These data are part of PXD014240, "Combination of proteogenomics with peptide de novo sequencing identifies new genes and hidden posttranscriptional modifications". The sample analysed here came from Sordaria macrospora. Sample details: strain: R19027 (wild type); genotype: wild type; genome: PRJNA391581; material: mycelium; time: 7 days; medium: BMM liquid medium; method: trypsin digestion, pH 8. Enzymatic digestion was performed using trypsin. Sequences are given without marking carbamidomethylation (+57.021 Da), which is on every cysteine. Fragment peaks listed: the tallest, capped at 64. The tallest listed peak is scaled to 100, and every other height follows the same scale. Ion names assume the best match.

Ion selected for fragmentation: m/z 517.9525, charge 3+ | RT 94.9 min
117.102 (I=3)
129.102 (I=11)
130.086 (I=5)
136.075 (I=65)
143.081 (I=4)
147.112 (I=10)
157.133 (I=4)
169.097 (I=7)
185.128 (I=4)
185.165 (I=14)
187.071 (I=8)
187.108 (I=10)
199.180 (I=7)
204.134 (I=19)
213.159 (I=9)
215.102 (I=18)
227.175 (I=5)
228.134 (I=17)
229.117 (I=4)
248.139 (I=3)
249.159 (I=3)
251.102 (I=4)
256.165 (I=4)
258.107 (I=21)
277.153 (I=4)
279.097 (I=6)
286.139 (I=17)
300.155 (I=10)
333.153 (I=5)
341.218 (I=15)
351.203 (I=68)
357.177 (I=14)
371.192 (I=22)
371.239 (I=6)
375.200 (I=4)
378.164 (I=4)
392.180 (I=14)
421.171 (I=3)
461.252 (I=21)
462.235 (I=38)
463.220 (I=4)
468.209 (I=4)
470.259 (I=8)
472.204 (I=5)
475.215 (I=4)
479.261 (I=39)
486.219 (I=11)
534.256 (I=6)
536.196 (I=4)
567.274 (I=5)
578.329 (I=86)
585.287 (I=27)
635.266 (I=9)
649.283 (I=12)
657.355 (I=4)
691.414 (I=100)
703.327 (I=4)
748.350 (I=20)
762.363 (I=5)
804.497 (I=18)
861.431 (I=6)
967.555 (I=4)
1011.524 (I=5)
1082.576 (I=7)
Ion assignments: 129.102 y1-18 | 130.086 y1-17 | 136.075 Y immonium | 143.081 internal AA | 147.112 y1 | 157.133 internal AL-28 | 185.128 internal AL | 185.165 internal LV-28 | 187.071 internal DA | 187.108 a2 | 199.180 internal LL-28 | 204.134 y2 | 213.159 internal LV | 215.102 b2 | 227.175 internal LL | 228.134 internal VQ | 229.117 internal LD | 249.159 internal YL-28 | 251.102 internal DY-28 | 256.165 internal AAL | 258.107 internal DAA | 277.153 internal YL | 279.097 internal DY | 286.139 b3 | 300.155 internal ALD | 333.153 internal QFG | 341.218 internal LVQ | 351.203 y3 | 357.177 b4 | 371.192 internal DAAL | 375.200 internal VQF | 392.180 internal LDY | 461.252 y4-18 | 462.235 y4-17 | 463.220 internal ALDY | 470.259 b5 | 479.261 y4 | 567.274 b6-18 | 578.329 y5 | 585.287 b6 | 691.414 y6 | 748.350 b7 | 804.497 y7 | 861.431 b8 | 967.555 y8
What it could be:
1. VDAALDYLLVQFGK, 0.99
Mods: none
Molecular formula: C73H114N16O21
Bond coverage: 12 of 13
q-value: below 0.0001
Protein match: Transaldolase (SMACR_05032, A0A8S9A325)
Species: Sordaria macrospora
Residues whose order the peaks leave open: V1-D2